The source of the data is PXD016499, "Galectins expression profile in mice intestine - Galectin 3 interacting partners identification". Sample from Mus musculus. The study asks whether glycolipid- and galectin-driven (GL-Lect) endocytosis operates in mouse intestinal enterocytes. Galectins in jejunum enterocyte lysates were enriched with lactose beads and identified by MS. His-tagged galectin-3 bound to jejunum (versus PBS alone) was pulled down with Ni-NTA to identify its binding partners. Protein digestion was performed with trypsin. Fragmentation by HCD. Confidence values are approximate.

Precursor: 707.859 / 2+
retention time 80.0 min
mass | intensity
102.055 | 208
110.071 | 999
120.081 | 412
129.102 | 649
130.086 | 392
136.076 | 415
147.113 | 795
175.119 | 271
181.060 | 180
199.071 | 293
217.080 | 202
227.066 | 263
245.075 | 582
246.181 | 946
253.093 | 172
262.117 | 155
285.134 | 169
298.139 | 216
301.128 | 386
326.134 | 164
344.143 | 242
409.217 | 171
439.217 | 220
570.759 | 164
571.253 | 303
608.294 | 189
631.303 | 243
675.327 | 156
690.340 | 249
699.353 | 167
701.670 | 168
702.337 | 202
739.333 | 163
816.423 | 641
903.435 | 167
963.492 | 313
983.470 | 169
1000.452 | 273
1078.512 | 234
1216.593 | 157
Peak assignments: imm. E 102.06, imm. F 120.08, imm. Y 136.08, y1 175.12, y3 409.22, precursor-NH3(2+) 699.35, y6-NH3 739.33, y7 903.44, y10 1216.59
Candidates:
* (+42.01)-RIAEFAFEYAR | 0.40
* another sequence or form | 0.60